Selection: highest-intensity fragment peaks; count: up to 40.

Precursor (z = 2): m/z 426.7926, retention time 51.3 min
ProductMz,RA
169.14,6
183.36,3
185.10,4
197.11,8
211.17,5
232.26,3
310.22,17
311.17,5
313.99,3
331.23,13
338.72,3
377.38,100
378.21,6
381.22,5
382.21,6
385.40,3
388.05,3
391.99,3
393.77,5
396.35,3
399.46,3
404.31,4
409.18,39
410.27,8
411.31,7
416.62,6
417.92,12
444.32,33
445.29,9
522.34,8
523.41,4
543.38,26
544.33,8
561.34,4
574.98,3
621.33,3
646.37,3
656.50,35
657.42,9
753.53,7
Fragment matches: y2 at 232.26 | y3 at 331.23 | y4 at 444.32 | y5 at 543.38 | y6 at 656.50 | y7 at 753.53 | y7 2+ at 377.38 | b2 at 197.11 | b3 at 310.22 | b4 at 409.18 | b5 at 522.34 | a2 at 169.14 | prec-H2O 2+ at 417.92 | b4 isotope at 410.27 | y4 isotope at 445.29 | y5 isotope at 544.33 | y6 isotope at 657.42
Proposed peptides:
1) VPLVLVGR: 99%
Mods: none | Monoisotopic mass: 851.5593 Da | Order not shown by the fragments: G7-R8

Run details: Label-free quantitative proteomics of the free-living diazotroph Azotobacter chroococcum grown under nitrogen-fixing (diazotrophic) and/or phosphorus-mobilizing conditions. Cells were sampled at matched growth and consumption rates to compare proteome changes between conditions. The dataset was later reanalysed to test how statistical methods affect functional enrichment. The sample: organism: Azotobacter chroococcum; strain: NCIMB 8003; material: cells. The digesting enzyme was trypsin. Precursors were fragmented using CID; instrument: Orbitrap Fusion. The fragment scans are low resolution (about ±0.5 m/z).